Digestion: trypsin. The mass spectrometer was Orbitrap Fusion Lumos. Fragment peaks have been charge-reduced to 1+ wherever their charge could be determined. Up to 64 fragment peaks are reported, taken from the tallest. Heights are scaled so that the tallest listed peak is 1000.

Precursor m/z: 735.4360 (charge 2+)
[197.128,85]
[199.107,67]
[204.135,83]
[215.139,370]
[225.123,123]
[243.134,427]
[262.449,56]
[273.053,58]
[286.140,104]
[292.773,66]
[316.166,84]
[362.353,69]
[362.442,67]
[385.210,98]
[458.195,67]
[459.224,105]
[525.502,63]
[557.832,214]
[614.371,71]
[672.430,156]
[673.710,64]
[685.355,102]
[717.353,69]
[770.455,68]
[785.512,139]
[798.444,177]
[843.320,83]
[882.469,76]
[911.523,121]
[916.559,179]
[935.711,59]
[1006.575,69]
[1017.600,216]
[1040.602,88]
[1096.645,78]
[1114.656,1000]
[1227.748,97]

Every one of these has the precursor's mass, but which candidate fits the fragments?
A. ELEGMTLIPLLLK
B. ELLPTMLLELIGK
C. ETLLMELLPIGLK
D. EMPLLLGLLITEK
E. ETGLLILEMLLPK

(B)
b and y ions matched in the spectrum: 3 for A, 13 for B, 1 for C, 0 for D and 0 for E.

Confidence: 99%
Ions assigned:
m/z 1114.656: y10
m/z 243.134: b2
m/z 215.139: a2
m/z 1017.600: y9
m/z 557.832: y10++
m/z 916.559: y8
m/z 798.444: b7
m/z 672.430: y6
m/z 785.512: y7
m/z 225.123: b2-H2O
m/z 911.523: b8
m/z 685.355: b6
m/z 1227.748: y11
m/z 204.135: y2
m/z 1096.645: y10-H2O
m/z 614.371: y11++
m/z 199.107: PT internal